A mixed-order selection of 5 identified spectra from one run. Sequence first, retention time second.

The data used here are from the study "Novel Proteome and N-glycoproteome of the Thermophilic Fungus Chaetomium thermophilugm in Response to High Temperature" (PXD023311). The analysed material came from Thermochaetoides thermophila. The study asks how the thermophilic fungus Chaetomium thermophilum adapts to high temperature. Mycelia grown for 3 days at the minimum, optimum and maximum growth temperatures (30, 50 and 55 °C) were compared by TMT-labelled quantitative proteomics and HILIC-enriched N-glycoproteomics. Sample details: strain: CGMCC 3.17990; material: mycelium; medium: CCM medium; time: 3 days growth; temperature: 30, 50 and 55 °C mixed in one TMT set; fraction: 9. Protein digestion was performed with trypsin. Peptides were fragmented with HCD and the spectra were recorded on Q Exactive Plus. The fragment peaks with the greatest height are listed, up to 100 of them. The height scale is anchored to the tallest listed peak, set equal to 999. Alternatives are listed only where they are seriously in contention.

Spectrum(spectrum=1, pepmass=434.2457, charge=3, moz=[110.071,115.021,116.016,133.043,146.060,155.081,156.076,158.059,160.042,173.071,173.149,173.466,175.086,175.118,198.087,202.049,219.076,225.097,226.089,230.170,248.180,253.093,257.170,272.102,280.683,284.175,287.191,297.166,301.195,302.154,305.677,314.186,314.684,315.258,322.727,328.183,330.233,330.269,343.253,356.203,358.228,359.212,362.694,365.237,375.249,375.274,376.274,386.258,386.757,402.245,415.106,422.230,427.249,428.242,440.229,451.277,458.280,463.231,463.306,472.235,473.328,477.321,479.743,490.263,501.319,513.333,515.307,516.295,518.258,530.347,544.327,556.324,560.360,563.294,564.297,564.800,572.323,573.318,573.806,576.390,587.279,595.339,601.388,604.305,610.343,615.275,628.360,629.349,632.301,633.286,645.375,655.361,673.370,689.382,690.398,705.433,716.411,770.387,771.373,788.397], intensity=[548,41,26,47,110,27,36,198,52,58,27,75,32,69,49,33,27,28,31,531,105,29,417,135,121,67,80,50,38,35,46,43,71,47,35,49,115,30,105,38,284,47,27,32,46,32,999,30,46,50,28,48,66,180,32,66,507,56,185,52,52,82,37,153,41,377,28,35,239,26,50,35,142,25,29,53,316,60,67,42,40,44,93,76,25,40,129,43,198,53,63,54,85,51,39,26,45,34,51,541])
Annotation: 376.274 = y1 | 110.071 = immonium H | 788.397 = b5 | 230.170 = cleaved tag | 458.280 = b2 | 257.170 = y2²⁺ | 513.333 = y2 | 572.323 = b3 | 428.242 = parent-H2O³⁺ | 628.360 = y3 | 343.253 = b1 | 673.370 = b4 | 314.684 = y3²⁺ | 645.375 = a4 | 463.231 = b6²⁺ | 655.361 = b4-H2O | 771.373 = b5-NH3 | 544.327 = a3 | 422.230 = y5²⁺ | 315.258 = a1 | 305.677 = y3-H2O²⁺ | 356.203 = y4-H2O²⁺ | 479.743 = y6²⁺ | 770.387 = b5-H2O | 253.093 = internal DH | 225.097 = internal DH-CO | 610.343 = y3-H2O
Shortlist:
* (tmt)-LN(deam)NTDHK(tmt) (firm)
RT (min): 9.5

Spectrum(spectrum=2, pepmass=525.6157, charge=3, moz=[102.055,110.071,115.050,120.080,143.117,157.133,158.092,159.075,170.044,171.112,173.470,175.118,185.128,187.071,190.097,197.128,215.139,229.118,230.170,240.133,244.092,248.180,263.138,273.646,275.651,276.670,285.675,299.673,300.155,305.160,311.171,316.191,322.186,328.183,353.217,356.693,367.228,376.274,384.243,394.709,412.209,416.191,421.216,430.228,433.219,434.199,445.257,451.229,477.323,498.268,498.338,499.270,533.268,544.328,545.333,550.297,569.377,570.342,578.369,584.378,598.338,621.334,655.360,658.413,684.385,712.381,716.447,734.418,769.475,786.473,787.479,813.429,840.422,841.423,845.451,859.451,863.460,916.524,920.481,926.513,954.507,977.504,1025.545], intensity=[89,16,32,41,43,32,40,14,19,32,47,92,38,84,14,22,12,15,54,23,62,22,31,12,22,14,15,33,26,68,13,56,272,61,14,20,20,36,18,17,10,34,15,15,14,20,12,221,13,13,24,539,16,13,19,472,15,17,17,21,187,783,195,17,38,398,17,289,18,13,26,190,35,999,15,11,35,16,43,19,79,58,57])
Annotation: 841.423 = b7 | 621.334 = y5 | 499.270 = b3 | 550.297 = y4 | 712.381 = b6 | 734.418 = y6 | 322.186 = y2 | 451.229 = y3 | 655.360 = b5 | 813.429 = a7 | 598.338 = b4 | 175.118 = y1 | 102.055 = immonium E | 187.071 = internal GE | 954.507 = b8 | 305.160 = y2-NH3 | 244.092 = internal GGE | 977.504 = y9 | 1025.545 = b9 | 230.170 = cleaved tag | 920.481 = y8 | 143.117 = internal AV-CO | 120.080 = immonium F | 158.092 = y1-NH3 | 684.385 = a6 | 185.128 = internal LA | 863.460 = y7 | 157.133 = internal LA-CO | 115.050 = internal GG | 171.112 = internal AV | 300.155 = internal GEL | 275.651 = y4²⁺ | 434.199 = y3-NH3 | 926.513 = a8 | 384.243 = b2 | 570.342 = a4 | 533.268 = y4-NH3 | 229.118 = internal VE | 845.451 = y7-H2O | 159.075 = internal GE-CO | 433.219 = y3-H2O | 311.171 = y5²⁺
Shortlist:
* (tmt)-PGDVGGELAVEFR (firm)
RT (min): 26.2

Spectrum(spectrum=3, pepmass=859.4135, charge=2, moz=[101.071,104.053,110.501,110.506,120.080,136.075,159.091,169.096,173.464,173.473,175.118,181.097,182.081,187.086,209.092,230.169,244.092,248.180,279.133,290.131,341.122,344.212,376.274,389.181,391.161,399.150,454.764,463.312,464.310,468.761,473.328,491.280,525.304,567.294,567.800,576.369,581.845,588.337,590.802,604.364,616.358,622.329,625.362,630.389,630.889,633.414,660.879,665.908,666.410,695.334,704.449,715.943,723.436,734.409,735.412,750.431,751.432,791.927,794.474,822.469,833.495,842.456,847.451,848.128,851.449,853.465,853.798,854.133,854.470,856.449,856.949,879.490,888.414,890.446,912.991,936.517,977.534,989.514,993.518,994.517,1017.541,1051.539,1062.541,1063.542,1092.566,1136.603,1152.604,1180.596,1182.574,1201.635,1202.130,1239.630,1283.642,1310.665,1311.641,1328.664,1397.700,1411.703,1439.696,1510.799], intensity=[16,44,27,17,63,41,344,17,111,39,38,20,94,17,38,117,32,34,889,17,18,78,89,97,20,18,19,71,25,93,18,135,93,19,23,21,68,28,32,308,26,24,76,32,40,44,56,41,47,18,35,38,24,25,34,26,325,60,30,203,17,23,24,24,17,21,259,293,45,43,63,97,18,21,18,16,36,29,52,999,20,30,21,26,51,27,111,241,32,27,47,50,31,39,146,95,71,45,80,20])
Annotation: 994.517 = b7 | 279.133 = y2 | 159.091 = immonium W | 751.432 = b4 | 604.364 = b3 | 1180.596 = b8 | 822.469 = b5 | 1311.641 = b9 | 491.280 = b2 | 230.169 = cleaved tag | 1152.604 = a8 | 879.490 = b6 | 389.181 = y3-H2O | 182.081 = y1 | 1439.696 = b10 | 344.212 = b1 | 120.080 = immonium F | 1411.703 = a10 | 104.053 = immonium M | 136.075 = immonium Y | 244.092 = internal AGD | 1283.642 = a9 | 794.474 = a5 | 734.409 = b4-NH3 | 723.436 = a4 | 576.369 = a3 | 391.161 = internal FAGD | 101.071 = immonium Q
Shortlist:
* (tmt)-NFLFAGDWMQPY (firm)
RT (min): 37.2

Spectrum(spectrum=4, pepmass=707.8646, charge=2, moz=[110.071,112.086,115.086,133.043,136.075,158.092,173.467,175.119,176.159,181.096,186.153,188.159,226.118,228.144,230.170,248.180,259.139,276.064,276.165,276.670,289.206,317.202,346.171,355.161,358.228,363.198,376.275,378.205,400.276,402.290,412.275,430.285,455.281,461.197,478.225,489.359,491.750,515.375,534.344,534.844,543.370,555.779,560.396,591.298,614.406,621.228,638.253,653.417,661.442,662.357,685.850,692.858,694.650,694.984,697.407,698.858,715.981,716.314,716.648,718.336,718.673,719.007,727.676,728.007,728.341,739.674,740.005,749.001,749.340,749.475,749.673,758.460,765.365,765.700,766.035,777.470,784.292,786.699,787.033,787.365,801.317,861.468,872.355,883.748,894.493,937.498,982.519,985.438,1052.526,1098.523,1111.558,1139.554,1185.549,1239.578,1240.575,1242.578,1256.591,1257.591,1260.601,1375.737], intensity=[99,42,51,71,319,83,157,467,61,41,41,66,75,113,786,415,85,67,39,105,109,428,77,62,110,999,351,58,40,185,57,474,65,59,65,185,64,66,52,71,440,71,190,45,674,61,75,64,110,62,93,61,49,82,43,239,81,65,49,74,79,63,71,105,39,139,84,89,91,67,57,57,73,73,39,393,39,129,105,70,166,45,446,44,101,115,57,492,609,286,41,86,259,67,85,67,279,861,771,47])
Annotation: 363.198 = y3 | 230.170 = cleaved tag | 614.406 = b4 | 1052.526 = b7 | 985.438 = y8 | 430.285 = b2 | 175.119 = y1 | 872.355 = y7 | 543.370 = b3 | 317.202 = b1 | 777.470 = b5 | 136.075 = immonium Y | 1098.523 = y9 | 698.858 = parent-H2O²⁺ | 402.290 = a2 | 801.317 = y6 | 937.498 = b6 | 289.206 = a1 | 1139.554 = b8 | 259.139 = y2-NH3 | 158.092 = y1-NH3 | 346.171 = y3-NH3 | 638.253 = y5 | 133.043 = immonium C(cam) | 276.064 = internal C(cam)N(deam) | 749.475 = a5 | 515.375 = a3 | 478.225 = y4 | 621.228 = y5-NH3 | 461.197 = y4-NH3 | 412.275 = b2-H2O | 112.086 = immonium R-NH3 | 1111.558 = a8 | 276.165 = y2 | 784.292 = y6-NH3
Shortlist:
* (tmt)-SIIAYC(cam)N(deam)STR (firm)
RT (min): 17.6

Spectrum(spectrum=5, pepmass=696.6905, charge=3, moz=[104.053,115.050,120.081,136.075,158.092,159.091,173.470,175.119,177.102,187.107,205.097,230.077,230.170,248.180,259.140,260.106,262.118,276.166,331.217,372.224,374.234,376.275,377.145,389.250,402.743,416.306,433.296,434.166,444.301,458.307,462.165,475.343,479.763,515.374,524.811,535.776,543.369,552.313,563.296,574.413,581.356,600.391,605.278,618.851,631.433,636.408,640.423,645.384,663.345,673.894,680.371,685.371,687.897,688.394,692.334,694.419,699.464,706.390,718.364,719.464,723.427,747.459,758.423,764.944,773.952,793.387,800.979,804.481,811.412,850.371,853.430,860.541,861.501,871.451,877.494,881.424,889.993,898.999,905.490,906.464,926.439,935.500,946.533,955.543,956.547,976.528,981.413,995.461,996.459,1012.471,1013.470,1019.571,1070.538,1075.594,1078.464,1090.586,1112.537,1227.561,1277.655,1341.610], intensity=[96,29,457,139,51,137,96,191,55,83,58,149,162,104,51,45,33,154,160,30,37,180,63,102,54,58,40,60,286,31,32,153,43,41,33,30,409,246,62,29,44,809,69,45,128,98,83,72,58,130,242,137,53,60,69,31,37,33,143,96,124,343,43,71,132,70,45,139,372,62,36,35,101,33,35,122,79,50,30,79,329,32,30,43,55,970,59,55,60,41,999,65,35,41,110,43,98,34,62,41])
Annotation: 1013.470 = y8 | 976.528 = b8 | 600.391 = b4 | 120.081 = immonium F | 543.369 = b3 | 811.412 = y6 | 747.459 = b5 | 926.439 = y7 | 444.301 = b2 | 552.313 = y4 | 680.371 = y5 | 175.119 = y1 | 230.170 = cleaved tag | 331.217 = b1 | 276.166 = y2 | 230.077 = internal GGD | 804.481 = b6 | 136.075 = immonium Y | 389.250 = y3 | 861.501 = b7 | 1112.537 = y9 | 104.053 = immonium M | 719.464 = a5 | 187.107 = internal VS | 605.278 = y10-H2O²⁺ | 377.145 = internal FGGD | 1277.655 = b11 | 996.459 = y8-H2O+i | 416.306 = a2 | 205.097 = internal GF | 663.345 = y5-NH3 | 995.461 = y8-H2O | 177.102 = internal GF-CO | 158.092 = y1-NH3 | 259.140 = y2-NH3 | 260.106 = internal MQ | 515.374 = a3 | 1075.594 = b9 | 1341.610 = y12 | 1227.561 = y10 | 262.118 = internal GFG | 462.165 = internal SDMQ | 372.224 = y3-NH3 | 115.050 = internal GG
Shortlist:
* (tmt)-TIVGFGGDVSDMQYLTR (firm)
RT (min): 30.5